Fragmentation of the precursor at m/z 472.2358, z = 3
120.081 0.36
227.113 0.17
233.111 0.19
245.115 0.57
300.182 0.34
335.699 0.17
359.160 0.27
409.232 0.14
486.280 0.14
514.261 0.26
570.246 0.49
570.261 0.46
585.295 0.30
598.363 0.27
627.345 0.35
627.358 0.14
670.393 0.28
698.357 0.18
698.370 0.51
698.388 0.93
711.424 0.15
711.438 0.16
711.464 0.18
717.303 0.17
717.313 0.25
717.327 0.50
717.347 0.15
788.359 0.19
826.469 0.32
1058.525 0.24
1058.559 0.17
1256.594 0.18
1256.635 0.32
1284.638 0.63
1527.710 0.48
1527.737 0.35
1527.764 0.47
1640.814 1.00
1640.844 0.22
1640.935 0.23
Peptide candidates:
1. LDRELAFGDHEL 0.90
Modified residues: none; Formula: C62H95N17O21; Calculated monoisotopic mass: 1413.6888 Da; From protein: Sodium/hydrogen exchanger 6 (SLC9A6, Q92581); Residues: 661-672; Taxon: Homo sapiens; Measured neutral mass: 1413.686 Da
Fragment ions: 120.081 -> immonium F, 359.160 -> y6^2, 514.261 -> b4, 570.246 -> y5, 627.345 -> b5, 698.388 -> b6, 717.327 -> y6, 788.359 -> y7

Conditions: Organism(s): Homo sapiens. The sample: run type: fraction series; strain: IHW09004; material: HLA-homozygous B lymphoblastoid cells; medium: RPMI with 15% fetal bovine serum and sodium pyruvate; extract: HLA-DQ-bound peptides (SPVL3 antibody affinity eluate); fraction: RP-HPLC fraction 21. The workflow contained no protease digestion step. Measured on TripleTOF 5600.